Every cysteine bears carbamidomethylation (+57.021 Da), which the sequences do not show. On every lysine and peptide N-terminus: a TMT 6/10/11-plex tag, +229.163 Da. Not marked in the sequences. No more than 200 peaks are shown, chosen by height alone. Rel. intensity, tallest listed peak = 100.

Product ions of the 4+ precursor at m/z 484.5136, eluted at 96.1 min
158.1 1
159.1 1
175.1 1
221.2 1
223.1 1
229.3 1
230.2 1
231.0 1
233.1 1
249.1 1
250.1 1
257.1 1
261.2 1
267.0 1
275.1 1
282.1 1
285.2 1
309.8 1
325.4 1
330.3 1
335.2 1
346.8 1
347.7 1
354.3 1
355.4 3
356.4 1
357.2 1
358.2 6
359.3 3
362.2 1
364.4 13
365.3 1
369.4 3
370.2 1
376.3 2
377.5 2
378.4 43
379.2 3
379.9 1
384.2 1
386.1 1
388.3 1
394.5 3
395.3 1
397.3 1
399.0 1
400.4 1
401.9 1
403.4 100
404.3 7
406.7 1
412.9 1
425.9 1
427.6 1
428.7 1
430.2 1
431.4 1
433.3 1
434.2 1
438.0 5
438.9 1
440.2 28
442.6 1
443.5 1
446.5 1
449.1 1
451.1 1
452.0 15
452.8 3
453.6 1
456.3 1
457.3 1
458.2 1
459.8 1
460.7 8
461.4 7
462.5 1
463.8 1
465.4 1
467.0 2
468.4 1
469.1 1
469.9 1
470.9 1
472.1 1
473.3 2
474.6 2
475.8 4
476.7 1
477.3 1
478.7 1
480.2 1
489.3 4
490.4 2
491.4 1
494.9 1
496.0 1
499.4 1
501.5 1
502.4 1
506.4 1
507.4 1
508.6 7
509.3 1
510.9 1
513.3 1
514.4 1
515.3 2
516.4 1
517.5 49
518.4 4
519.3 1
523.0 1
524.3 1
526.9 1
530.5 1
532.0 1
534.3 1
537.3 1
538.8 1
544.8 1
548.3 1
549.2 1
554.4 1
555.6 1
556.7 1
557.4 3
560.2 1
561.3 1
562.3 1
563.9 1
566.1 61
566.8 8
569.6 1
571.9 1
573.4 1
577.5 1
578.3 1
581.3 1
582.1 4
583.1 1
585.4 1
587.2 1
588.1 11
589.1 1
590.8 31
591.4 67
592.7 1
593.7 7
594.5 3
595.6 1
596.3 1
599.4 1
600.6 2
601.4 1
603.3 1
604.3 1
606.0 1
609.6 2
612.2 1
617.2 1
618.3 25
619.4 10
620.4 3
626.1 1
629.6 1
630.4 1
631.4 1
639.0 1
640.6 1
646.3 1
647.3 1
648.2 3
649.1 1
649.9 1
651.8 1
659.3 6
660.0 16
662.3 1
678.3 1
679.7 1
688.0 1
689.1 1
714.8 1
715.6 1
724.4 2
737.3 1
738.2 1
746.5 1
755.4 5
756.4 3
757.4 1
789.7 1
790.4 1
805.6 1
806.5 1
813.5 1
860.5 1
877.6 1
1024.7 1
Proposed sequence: QMEHFLDSWKR (prob. 0.99)
Modifications: only the fixed ones; Theoretical neutral mass: 1934.0238 Da; Error: +0.8 ppm; Share of listed intensity explained: 59%; Source protein: E3 ubiquitin-protein ligase RNF213 (RNF213, Q63HN8); Species: Homo sapiens
Fragment matches: y4^2 (403.4) | b7^2 (566.1) | y6^2 (517.5) | b4^2 (378.4) | y7^2 (590.8) | y8^3 (440.2) | b3 (618.3) | b5^2 or y5-18^2 (452.0) | b10^3 (588.1) | b3+i (619.4) | y5^2 (460.7) | b1 (358.2) | y8^2 (659.3) | b4 (755.4) | b2 (489.3) | b4+i (756.4)

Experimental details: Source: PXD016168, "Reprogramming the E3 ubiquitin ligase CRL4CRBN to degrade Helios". Sample: Homo sapiens. Recorded for this sample: run type: fraction series; strain: Jurkat; material: cells; health: T-cell acute lymphoblastic leukemia cell line; time: 4 hours; tmt channels: vehicle (DMSO) x3, ALV1 1 µM, ALV2 1 µM; fraction: 10. Peptides were produced with trypsin as the protease. MS instrument: Orbitrap Fusion Lumos | fragmentation: CID. Expect fragment mass errors of up to 0.5 m/z.